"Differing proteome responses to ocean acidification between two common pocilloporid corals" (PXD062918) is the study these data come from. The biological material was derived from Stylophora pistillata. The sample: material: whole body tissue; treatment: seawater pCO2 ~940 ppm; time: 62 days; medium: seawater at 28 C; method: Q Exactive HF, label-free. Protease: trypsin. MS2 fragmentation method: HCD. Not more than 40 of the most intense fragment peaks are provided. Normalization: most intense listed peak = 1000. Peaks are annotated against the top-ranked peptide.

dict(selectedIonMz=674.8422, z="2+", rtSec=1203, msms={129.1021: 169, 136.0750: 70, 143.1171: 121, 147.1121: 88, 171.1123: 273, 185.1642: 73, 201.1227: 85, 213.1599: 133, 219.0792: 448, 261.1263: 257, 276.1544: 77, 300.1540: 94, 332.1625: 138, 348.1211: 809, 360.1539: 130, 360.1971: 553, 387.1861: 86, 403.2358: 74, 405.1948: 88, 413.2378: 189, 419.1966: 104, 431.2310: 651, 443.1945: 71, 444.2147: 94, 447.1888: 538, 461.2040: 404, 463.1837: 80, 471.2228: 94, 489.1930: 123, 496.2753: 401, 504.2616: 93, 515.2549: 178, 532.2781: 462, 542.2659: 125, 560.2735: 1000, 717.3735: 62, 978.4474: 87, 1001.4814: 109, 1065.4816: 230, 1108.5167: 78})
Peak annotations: 171.1123 [b2], 1065.4816 [y9], 129.1021 [y1-H2O], 143.1171 [a2], 1001.4814 [y9-CH4SO], 504.2616 [y4], 405.1948 [y3], 147.1121 [y1], 978.4474 [y8], 387.1861 [y3-H2O], 276.1544 [y2], 717.3735 [y6]
Peptide matches:
#1 VALSNM(ox)NVVEEK | very likely, 90%
Elemental formula: C56H97N15O21S
Calculated mass: 1347.6704 Da
From protein: Aminopeptidase (Npepps, A0A2B4S8M8)
Taxon: Stylophora pistillata
Residues the ladder does not order: V1-A2, N5-M6, N7-V8